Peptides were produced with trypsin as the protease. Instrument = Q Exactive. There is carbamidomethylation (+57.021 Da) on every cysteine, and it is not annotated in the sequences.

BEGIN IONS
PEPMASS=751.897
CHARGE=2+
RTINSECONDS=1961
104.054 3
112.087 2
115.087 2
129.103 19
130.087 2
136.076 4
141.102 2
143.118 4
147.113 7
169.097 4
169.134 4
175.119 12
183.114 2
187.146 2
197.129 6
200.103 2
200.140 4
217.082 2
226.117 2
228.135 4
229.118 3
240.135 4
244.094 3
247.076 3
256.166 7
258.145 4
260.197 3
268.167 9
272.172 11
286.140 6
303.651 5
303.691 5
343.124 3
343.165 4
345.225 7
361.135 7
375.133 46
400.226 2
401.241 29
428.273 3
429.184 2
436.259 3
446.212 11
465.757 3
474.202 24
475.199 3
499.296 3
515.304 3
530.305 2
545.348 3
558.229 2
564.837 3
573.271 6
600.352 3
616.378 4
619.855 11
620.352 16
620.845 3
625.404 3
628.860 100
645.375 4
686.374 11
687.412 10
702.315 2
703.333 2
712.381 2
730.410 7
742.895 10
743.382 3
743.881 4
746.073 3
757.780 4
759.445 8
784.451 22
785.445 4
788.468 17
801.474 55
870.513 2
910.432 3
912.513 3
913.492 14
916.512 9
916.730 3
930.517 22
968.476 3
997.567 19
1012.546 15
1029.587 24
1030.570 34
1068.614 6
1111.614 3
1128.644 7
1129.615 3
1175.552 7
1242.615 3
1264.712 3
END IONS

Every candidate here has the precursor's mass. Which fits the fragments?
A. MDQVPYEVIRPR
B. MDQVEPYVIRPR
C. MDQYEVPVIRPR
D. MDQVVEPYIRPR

MDQVVEPYIRPR, option D. Series b and y, matched ions: 12 for A, 12 for B, 9 for C and 16 for D.

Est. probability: 99%
Fragment matches: 104.054 is Imm-M; 112.087 is Imm-R-17; 136.076 is Imm-Y; 175.119 is y1; 200.140 is int. QV-28; 228.135 is int. QV; 229.118 is int. VE; 244.094 is int. DQ; 247.076 is b2; 272.172 is y2; 375.133 is b3; 401.241 is y6^2; 428.273 is y3; 465.757 is y7^2; 474.202 is b4; 530.305 is int. PYIR; 573.271 is b5; 619.855 is y10-18^2; 620.352 is y10-17^2; 628.860 is y10^2; 686.374 is y11^2; 702.315 is b6; 742.895 is prec-18^2; 743.382 is prec-17^2; 743.881 is prec-17^2 iso1; 784.451 is y6-17; 801.474 is y6; 912.513 is y7-18; 913.492 is y7-17; 930.517 is y7; 1029.587 is y8; 1128.644 is y9